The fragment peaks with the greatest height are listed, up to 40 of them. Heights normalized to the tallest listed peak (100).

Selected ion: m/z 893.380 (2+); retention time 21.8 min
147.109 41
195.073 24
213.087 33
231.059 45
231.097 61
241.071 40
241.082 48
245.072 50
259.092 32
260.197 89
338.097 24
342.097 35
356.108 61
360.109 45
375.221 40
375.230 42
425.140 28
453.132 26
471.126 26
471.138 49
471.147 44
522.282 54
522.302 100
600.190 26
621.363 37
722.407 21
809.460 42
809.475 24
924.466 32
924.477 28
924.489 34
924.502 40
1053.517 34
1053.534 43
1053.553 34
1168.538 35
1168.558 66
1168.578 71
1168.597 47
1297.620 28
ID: EEDDEDEDSTVFDIK
Certainty: firm
Modifications: none
Elemental formula: C73H108N16O36
Share of listed intensity explained: 52%
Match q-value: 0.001
Protein: Membrane protein FAM174B (FAM174B, Q3ZCQ3)
Measured neutral mass: 1784.745 Da
Interpreted peaks:
ion	m/z
y4	522.30
y2	260.20
b3-18	356.11
a2	231.10
b4-18	471.14
b2-18	241.08
EDD internal	360.11
DD internal	231.06
y7	809.46
y1	147.11
y3	375.22
y5	621.36
EDD-18 internal	342.10
y10	1168.54
y9	1053.52
b2	259.09
y8	924.47
b5-18	600.19
y6	722.41

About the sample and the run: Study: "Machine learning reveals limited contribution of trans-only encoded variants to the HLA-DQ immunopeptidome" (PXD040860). The material is from Homo sapiens. Sample details: run type: fraction series; strain: IHW09075; material: HLA-homozygous B lymphoblastoid cells; medium: RPMI with 15% fetal bovine serum and sodium pyruvate; extract: HLA-DQ-bound peptides (SPVL3 antibody affinity eluate); fraction: RP-HPLC fraction 20. No protease was added before measurement. Instrument for these spectra: TripleTOF 5600.